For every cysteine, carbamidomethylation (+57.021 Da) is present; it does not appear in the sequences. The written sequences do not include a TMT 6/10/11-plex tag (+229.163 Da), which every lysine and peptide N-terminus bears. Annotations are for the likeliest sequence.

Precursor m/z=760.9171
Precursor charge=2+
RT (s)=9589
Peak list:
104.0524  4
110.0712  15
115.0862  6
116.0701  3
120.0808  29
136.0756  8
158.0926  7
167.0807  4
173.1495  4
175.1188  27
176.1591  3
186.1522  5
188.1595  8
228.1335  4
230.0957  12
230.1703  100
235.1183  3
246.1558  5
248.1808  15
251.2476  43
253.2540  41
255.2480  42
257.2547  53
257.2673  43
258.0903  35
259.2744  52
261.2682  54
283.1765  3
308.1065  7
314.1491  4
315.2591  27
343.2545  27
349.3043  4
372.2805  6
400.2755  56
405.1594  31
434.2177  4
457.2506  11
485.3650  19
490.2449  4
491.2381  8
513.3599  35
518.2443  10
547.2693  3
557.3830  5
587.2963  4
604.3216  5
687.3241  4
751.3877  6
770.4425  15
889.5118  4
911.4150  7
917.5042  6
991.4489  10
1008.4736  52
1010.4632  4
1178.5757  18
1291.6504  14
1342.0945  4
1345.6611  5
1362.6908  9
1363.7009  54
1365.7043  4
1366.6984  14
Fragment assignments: 175.1188 [y1 +R]; 246.1558 [y2 +A]; 434.2177 [y4 +GM]; 491.2381 [y5 +G]; 604.3216 [y6 +L]; 751.3877 [y7 +F]; 911.4150 [y8 +C]; 1008.4736 [y9 +P]; 1178.5757 [y11 +GI]; 343.2545 [b1 +I]; 400.2755 [b2 +G]; 513.3599 [b3 +I]; 770.4425 [b5 +PC]; 917.5042 [b6 +F]; 158.0926 [y1-NH3]; 587.2963 [y6-NH3]; 991.4489 [y9-NH3]; 315.2591 [a1]; 372.2805 [a2]; 485.3650 [a3]; 889.5118 [a6]; 228.1335 [int LGG]; 405.1594 [int PCF]; 518.2443 [int IPCF]; 104.0524 [immonium M]; 120.0808 [immonium F]; 230.1703 [whole tag]
Best candidate: IGIPCFLGGMAR (secure)
Formula: C65[13C]4H114N17[15N]O16S2
Calculated monoisotopic mass: 1519.8206 Da
Species: Mytilus galloprovincialis
Measured neutral mass: 1519.820 Da
Stretches of unproven order: G9-M10

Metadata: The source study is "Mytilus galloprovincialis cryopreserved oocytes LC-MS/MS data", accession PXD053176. The sample was sourced from Mytilus galloprovincialis. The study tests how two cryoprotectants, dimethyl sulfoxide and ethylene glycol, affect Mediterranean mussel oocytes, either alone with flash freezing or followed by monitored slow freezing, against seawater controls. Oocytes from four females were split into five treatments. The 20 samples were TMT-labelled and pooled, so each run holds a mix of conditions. Sample conditions: material: oocytes; multiplexed conditions: seawater control, DMSO 1.5 M, ethylene glycol 1.5 M, each cryoprotectant with flash freezing or monitored slow freezing; fraction: 8. Digestion was done with trypsin. The spectra were recorded on LTQ Orbitrap Elite.